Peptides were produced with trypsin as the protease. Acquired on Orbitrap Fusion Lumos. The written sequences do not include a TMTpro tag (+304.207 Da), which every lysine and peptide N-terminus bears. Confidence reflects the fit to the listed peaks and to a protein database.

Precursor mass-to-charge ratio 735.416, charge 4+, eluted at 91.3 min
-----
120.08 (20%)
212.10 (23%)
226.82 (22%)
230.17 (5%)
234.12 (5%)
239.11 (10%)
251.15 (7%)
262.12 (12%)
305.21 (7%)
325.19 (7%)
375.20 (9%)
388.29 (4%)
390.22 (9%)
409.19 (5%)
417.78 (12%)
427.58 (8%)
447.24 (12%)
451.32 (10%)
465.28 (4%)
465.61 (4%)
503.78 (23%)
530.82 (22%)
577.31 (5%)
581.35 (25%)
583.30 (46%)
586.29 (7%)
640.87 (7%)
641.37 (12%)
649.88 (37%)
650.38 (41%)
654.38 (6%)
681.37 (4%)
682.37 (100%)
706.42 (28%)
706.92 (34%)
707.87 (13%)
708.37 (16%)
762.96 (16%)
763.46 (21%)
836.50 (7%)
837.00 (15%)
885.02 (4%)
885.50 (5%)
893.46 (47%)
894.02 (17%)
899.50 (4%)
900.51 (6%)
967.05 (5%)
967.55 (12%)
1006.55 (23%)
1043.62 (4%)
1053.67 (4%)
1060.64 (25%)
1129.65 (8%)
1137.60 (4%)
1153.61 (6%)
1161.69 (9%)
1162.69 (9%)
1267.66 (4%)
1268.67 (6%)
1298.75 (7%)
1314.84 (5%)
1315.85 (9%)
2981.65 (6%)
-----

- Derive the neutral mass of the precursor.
  Mass (neutral) 2937.635 Da, computed as (m/z − 1.00728) × 4.

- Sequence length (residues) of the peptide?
  20 residues.

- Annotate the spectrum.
  451.32 y1 | 417.78 y5^2 | 1060.64 y7 | 530.82 y7^2 | 1161.69 y8 | 581.35 y8^2 | 1298.75 y9 | 649.88 y9^2 | 706.42 y10^2 | 762.96 y11^2 | 836.50 y12^2 | 967.05 y14^2 | 583.30 b2 | 682.37 b3 | 893.46 b5 | 1006.55 b6 | 1153.61 b7 | 1267.66 b8 | 1043.62 y7-NH3 | 640.87 y9-H2O^2 | 654.38 a3 | 212.10 int(PN) | 234.12 int(FN-CO) | 239.11 int(HT) | 251.15 int(LH) | 262.12 int(FN) | 325.19 int(PNL) | 375.20 int(NLF) | 409.19 int(FNF) | 465.28 int(LLHT) | 586.29 int(PNLFN) | 120.08 imm F | 305.21 tag ion | 650.38 y9^2+i | 706.92 y10^2+i | 763.46 y11^2+i | 837.00 y12^2+i | 967.55 y14^2+i | 1162.69 y8+i | 1268.67 b8+i

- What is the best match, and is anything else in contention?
  YDVPNLFNFLLHTPEGGLRK
Assignment confidence: confident

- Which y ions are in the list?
  y1, y5, y7, y8, y9, y10, y11, y12 and y14.

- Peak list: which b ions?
  b2, b3, b5, b6, b7 and b8.

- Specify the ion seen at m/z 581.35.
  The annotation at m/z 581.35 is y8^2, which stands for the last 8 residues (TPEGGLRK), charge 2+.

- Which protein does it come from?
  Uncharacterized protein (Bd0644, Q6MQ41), residues 50 to 69.